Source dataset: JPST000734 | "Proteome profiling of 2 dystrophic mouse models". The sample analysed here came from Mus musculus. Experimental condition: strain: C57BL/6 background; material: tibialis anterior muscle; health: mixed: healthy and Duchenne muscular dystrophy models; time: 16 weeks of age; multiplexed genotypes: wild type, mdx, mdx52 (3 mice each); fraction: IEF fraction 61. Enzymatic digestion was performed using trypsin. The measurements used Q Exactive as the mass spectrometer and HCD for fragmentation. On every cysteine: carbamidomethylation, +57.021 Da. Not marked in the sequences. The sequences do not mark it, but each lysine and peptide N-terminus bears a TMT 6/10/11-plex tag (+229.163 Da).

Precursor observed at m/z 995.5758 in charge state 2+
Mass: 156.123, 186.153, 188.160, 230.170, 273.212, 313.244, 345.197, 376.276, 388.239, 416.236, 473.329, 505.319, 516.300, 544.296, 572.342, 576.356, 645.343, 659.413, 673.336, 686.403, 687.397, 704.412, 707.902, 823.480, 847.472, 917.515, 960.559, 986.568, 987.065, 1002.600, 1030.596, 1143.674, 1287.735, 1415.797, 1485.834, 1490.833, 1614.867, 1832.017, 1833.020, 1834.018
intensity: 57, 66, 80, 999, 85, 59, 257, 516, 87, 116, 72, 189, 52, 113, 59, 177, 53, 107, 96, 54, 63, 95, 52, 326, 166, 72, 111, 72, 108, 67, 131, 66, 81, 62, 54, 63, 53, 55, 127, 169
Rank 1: DAQEKLE[+14.0157]QAEK (prob. 90%)
Molecular formula: C78[13C]12H151N18[15N]3O28; Calculated monoisotopic mass: 1989.1351 Da; Taxon: Mus musculus; Neutral mass: 1989.137 Da; Residues the ladder does not order: none
Matched peaks:
230.170  whole tag
345.197  b1
376.276  y1
388.239  a2
416.236  b2
505.319  y2
516.300  a3
544.296  b3
572.342  b6++
576.356  y3
645.343  a4
659.413  y7++
673.336  b4
686.403  y4-H2O
704.412  y4
707.902  b8++
823.480  y10++
847.472  y5
960.559  y6
986.568  precursor-H2O++
987.065  precursor-NH3++
1002.600  a5
1030.596  b5
1143.674  b6
1485.834  b9
1614.867  b10